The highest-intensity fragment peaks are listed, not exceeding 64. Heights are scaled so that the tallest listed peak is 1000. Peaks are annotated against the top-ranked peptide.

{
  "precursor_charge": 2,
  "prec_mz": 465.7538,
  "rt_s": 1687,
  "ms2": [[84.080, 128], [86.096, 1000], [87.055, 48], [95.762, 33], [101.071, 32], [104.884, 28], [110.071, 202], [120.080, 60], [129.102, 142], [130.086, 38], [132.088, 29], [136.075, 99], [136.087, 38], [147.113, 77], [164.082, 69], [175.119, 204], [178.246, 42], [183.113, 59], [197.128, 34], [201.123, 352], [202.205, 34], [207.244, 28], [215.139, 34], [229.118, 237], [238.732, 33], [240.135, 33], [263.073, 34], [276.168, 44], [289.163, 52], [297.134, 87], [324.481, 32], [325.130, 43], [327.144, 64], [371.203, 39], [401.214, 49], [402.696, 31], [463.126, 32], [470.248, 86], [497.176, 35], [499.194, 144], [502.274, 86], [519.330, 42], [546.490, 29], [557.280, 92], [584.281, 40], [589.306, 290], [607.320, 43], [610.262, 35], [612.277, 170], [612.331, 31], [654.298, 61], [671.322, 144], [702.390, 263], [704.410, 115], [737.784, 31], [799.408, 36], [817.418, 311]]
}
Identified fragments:
- 175.119: y1 +R
- 289.163: y2 +N
- 502.274: y4 +NV
- 589.306: y5 +S
- 702.390: y6 +L
- 817.418: y7 +D
- 229.118: b2 +ID
- 371.203: y3-NH3
- 799.408: y7-H2O
- 201.123: a2
- 86.096: L/I immonium
- 87.055: N immonium
Match: IDLSNVNR, probability 0.99
Calculated mass: 929.4930 Da
Share of listed intensity explained: 51%
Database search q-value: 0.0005
Observed mass: 929.493 Da
Residues whose order the peaks leave open: N5-V6

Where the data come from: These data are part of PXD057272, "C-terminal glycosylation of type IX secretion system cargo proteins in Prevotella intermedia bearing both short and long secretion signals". Sample origin: Prevotella intermedia ATCC 25611 = DSM 20706. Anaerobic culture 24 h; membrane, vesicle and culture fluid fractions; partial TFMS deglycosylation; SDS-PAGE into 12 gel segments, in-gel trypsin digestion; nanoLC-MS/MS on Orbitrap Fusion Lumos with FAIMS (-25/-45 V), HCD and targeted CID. Recorded for this sample: strain: ATCC 25611; medium: brain-heart infusion and tryptic soy broth with hemin, vitamin K and cysteine; time: 24 h growth. Digestion was done with trypsin. Mass spectrometer used: Orbitrap Fusion Lumos.